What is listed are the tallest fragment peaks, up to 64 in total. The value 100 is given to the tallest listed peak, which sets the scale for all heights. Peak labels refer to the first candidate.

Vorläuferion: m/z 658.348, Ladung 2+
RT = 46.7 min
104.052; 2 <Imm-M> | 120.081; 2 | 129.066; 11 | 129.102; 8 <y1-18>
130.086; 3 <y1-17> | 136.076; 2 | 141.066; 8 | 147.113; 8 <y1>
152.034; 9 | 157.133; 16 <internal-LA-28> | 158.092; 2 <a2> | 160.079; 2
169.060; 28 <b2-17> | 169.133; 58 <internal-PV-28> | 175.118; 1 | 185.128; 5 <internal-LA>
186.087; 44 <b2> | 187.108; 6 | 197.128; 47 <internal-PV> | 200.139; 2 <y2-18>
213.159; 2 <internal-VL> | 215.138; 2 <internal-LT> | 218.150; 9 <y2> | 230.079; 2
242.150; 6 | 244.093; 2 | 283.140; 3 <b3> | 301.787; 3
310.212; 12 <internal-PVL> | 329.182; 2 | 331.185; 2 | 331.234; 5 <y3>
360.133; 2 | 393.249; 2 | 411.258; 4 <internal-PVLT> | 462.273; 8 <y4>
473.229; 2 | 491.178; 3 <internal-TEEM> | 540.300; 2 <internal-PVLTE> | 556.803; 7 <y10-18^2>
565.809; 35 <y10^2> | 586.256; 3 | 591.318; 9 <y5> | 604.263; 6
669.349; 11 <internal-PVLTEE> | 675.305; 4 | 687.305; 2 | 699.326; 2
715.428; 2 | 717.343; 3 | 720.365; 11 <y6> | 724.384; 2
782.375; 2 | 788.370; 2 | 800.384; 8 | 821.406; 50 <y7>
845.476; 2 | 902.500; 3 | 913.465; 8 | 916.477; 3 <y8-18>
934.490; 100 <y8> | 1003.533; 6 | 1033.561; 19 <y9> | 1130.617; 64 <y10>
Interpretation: GQPVLTEEMLAK
Confidence in the match: secure, 99%
Molecular formula: C57H98N14O19S | Intensity explained: 83% | Bond coverage: 10 of 11 | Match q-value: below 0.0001 | Source protein: KOW domain-containing protein (SMACR_06238, A0A8S8ZMT1) | Organism: Sordaria macrospora | Precursor neutral mass: 1314.681 Da

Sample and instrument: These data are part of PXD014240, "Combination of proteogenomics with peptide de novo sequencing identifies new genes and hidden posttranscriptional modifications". The sample under study is from Sordaria macrospora. Recorded for this sample: strain: R19027 (wild type); genotype: wild type; genome: PRJNA391581; material: mycelium; time: 7 days; medium: BMM liquid medium; method: trypsin digestion, pH 8. Digestion protease: trypsin.